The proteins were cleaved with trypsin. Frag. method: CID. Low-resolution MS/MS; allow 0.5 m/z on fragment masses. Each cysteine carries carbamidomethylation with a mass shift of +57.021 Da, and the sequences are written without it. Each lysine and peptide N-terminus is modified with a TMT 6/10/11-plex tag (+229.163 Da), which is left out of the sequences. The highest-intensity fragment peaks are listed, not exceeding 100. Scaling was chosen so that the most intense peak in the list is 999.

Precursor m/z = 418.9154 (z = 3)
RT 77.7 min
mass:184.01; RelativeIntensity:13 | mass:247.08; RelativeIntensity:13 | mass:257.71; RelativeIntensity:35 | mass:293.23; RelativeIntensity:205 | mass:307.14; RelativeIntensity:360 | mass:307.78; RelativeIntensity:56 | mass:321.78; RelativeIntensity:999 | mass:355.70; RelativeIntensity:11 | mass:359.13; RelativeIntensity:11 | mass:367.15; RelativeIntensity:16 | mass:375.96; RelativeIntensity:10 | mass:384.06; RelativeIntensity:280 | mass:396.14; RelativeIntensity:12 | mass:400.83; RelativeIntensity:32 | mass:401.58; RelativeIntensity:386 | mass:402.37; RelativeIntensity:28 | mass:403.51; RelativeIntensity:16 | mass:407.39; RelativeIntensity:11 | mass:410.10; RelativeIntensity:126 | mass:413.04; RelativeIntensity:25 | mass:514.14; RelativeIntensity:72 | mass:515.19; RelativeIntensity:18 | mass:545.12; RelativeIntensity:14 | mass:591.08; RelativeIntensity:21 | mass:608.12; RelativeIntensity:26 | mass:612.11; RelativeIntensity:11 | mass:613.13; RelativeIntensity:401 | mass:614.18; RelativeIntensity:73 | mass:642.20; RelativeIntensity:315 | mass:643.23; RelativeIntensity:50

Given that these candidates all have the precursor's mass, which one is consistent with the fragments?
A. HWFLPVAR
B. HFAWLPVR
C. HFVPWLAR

C, HFVPWLAR.

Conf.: 0.98
Labelled peaks: 321.78 is y5^2, 613.13 is b3, 307.14 is b3^2, 642.20 is y5, 614.18 is b3 iso1, 514.14 is b2, 643.23 is y5 iso1, 257.71 is b2^2, 413.04 is precursor-H2O^3, 515.19 is b2 iso1